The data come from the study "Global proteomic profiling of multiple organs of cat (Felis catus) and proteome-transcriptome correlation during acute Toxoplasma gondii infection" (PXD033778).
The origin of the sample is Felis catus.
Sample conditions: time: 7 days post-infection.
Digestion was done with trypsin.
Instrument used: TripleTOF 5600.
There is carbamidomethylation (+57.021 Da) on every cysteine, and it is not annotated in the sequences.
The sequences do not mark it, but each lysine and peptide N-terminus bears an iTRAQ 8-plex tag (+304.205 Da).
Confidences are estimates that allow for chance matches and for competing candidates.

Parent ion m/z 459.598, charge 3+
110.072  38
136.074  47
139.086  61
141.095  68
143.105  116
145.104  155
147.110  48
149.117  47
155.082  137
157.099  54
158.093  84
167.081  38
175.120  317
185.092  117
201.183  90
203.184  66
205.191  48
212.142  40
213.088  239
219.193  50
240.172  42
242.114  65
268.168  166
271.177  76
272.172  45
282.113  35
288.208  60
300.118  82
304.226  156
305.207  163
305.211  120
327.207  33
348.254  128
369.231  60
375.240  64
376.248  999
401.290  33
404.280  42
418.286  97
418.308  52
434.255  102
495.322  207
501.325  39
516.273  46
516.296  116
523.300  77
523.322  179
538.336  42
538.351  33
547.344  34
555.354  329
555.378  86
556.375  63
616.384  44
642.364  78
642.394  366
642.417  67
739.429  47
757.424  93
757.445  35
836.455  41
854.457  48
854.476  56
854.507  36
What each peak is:
175.120 y1 +R
288.208 y2 +I
401.290 y3 +L
555.354 y5 +PG
642.394 y6 +S
757.424 y7 +D
854.476 y8 +P
376.248 b1 +A
523.322 b2 +F
158.093 y1-NH3
271.177 y2-NH3
538.336 y5-NH3
836.455 y8-H2O
348.254 a1
495.322 a2
155.082 internal PG
157.099 internal SP-CO
167.081 internal SP-H2O
185.092 internal SP
213.088 internal PD
242.114 internal SPG
268.168 internal PGL
300.118 internal PDS
305.211 cleaved tag
Sequence: AFPDSPGLIR (confidence 0.99)
Monoisotopic mass: 1375.7767 Da
Species: Felis catus